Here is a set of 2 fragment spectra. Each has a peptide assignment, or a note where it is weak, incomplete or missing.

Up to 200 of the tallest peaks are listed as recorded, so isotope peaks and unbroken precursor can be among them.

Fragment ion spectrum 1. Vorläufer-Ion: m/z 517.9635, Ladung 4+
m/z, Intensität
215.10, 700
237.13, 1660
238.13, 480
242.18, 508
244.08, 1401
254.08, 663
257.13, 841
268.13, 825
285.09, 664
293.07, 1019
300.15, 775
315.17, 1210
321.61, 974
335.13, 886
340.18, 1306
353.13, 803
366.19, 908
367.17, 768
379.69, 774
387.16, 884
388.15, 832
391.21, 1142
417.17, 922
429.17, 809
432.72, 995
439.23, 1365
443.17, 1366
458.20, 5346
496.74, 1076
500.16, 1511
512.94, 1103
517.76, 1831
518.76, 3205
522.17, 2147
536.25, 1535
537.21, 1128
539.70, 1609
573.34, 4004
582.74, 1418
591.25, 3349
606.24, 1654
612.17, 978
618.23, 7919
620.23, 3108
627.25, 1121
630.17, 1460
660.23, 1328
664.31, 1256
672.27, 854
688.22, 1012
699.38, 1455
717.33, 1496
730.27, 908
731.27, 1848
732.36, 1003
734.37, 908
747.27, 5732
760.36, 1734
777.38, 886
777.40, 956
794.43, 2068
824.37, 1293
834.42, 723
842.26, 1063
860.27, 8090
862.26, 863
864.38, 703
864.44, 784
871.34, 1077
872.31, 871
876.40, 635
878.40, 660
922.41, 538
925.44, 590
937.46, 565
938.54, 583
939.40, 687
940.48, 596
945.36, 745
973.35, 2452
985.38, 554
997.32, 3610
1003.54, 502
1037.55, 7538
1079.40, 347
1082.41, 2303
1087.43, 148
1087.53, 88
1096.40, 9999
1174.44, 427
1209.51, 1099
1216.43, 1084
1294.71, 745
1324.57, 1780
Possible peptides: {"VHTEC(cam)C(cam)HGDLLEC(cam)AD(-h2o)DR": 0.45, "VHTEC(cam)C(cam)HGDLLEC(cam)ADD(-h2o)R": 0.45}
Source protein: Albumin (ALB, P02768)
Labelled peaks (first sequence): b2 = 237.13, b2 M+1 = 238.13, y3 = 387.16, y4 = 458.20, b9-H2O(2+) = 539.70, y5 = 618.23, b5 = 627.25, y6 = 747.27, y16(2+) = 985.38, b9 = 1096.40

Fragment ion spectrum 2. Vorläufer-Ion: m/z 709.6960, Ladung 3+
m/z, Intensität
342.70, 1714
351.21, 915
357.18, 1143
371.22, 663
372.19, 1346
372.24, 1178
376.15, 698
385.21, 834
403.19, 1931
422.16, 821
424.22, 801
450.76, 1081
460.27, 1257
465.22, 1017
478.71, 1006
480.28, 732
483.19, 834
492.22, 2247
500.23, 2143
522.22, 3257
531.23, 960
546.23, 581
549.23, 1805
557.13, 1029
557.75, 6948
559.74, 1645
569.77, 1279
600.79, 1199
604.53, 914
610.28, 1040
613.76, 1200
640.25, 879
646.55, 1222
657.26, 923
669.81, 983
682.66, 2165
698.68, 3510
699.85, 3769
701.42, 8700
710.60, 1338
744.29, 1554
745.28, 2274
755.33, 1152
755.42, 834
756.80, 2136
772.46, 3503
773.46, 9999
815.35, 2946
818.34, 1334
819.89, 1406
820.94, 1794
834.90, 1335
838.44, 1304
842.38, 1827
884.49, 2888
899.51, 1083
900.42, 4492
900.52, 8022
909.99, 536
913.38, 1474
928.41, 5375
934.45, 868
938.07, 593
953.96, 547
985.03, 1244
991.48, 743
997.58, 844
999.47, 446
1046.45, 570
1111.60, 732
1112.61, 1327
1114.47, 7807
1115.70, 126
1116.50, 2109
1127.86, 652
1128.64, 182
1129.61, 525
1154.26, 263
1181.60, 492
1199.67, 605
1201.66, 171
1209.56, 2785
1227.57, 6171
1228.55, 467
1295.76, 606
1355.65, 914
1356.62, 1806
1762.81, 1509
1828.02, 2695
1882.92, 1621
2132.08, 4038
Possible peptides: {"ASDFHEQIADLQAQIAELK": 0.90}
Calculated monoisotopic mass: 2126.0644 Da; Error: +0.8 ppm; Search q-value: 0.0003; Source protein: Myosin-11 (MYH11, P35749)
Labelled peaks: y6-NH3(2+) = 342.70, y6(2+) = 351.21, DLQ internal = 357.18, y3-H2O = 371.22, y8(2+) = 450.76, y4 = 460.27, b9(2+) = 500.23, b10-NH3(2+) = 549.23, b10(2+) = 557.75, b12-NH3(2+) = 669.81, y6 = 701.42, y7-NH3 = 755.42, y7 = 772.46, b7 = 815.35, a8 = 900.42, y8 = 900.52, b8 = 928.41, b17(2+) = 934.45, y17(2+) = 985.03, b9 = 999.47, y10-NH3 = 1111.60, b10 = 1114.47, y10 = 1128.64, y11 = 1199.67, b11-H2O = 1209.56, b11 = 1227.57, b12 = 1355.65

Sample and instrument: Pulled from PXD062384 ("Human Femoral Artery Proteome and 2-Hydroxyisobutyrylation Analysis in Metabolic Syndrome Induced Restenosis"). Species of origin: Homo sapiens. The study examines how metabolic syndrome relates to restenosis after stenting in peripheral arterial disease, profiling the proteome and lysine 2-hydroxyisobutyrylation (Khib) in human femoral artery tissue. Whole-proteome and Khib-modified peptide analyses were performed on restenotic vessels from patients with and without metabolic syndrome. Digestion: trypsin. Acquired on timsTOF Pro. Where isotope peaks gave a fragment's charge, it was converted to its singly charged m/z.